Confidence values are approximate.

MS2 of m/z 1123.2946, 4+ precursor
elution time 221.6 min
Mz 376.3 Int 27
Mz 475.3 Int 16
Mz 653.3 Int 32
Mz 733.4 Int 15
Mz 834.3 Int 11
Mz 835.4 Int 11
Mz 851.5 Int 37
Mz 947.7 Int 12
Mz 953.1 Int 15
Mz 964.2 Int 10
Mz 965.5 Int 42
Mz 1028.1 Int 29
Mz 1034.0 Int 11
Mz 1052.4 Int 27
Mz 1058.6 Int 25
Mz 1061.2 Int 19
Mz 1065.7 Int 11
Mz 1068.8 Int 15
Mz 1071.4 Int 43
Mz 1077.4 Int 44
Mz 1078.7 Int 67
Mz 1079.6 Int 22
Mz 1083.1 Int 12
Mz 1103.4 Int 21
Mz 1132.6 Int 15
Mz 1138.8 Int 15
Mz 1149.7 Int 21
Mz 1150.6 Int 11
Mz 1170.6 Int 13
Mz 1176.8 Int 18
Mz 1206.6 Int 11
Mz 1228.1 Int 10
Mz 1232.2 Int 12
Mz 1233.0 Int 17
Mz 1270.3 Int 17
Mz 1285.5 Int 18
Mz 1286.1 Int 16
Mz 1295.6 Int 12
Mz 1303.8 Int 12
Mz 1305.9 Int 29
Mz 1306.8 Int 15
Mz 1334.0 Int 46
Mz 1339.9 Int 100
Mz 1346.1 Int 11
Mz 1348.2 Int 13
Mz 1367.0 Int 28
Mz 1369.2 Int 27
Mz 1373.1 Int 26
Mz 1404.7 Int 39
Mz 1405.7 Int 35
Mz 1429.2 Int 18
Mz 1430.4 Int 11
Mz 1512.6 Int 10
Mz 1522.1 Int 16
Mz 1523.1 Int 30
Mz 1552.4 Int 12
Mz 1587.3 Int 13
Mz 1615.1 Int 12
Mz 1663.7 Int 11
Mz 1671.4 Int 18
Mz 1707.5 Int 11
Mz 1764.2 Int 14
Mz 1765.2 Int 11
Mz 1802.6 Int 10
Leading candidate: (tmt)-GILGYTEDQVVSC(cam)DFNSNSHSS(-h2o)TFDAGAGIALNDNFVK(tmt) [less likely, 10%]; (tmt)-GILGYTEDQVVSC(cam)DFNSNS(-h2o)HSSTFDAGAGIALNDNFVK(tmt) [less likely, 5%]; (tmt)-GILGYTEDQVVSC(cam)DFNS(-h2o)NSHSSTFDAGAGIALNDNFVK(tmt) [less likely, 5%]; (tmt)-GILGYTEDQVVSC(cam)DFNSNSHSST(-h2o)FDAGAGIALNDNFVK(tmt) [less likely, 5%]
Too few site-determining ions to place the modification firmly.
Matched peaks under the best match: 376.3 [y1], 475.3 [y2], 653.3 [b10++], 733.4 [b5], 851.5 [y5], 965.5 [y6], 1078.7 [y7], 1079.6 [y7 isotope], 1149.7 [y8], 1150.6 [y8 isotope], 1176.8 [y31+++], 1206.6 [b9], 1232.2 [y22++], 1404.7 [b11], 1405.7 [b11 isotope], 1429.2 [b24++], 1615.1 [b29++], 1671.4 [b30++], 1764.2 [y31++]

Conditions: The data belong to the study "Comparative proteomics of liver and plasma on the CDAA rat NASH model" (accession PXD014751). The material is from Rattus norvegicus. Conditions of this sample: strain: Han Wistar (RjHan:WI); time: 12 weeks on diet; diet: CDAA and CSAA animals mixed in one TMT plex. Cleaved with trypsin. Mass spectrometer Orbitrap Fusion Lumos, fragmentation CID. Fragment m/z values are accurate only to about 0.5.